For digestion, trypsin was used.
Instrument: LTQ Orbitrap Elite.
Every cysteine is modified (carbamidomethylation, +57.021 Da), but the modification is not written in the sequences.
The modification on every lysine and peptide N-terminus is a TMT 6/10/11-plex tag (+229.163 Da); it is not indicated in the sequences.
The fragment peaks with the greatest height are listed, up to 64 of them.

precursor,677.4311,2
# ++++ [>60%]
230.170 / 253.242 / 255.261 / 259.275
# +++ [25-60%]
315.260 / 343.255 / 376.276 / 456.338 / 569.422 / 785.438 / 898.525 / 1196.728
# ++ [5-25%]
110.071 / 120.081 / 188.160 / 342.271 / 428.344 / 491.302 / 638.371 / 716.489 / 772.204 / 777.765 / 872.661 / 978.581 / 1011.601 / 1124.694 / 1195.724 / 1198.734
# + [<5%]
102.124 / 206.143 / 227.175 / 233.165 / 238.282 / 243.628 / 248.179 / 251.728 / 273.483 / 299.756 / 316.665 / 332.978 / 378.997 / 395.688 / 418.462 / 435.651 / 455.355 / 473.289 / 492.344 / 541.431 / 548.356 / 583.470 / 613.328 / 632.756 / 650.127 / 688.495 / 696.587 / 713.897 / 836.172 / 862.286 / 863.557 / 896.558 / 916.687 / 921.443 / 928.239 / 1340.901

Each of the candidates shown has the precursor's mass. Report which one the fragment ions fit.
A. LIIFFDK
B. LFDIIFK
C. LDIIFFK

Select A (LIIFFDK).

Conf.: 99%
Annotation:
F immonium 120.08
cleaved tag 230.17
a1 315.26
b1 343.26
y1 376.28
a2 428.34
b2 456.34
y2-H2O 473.29
y2 491.30
a3 541.43
b3 569.42
y3 638.37
a4 688.50
b4 716.49
y4 785.44
b5 863.56
y5 898.53
b6 978.58
y6 1011.60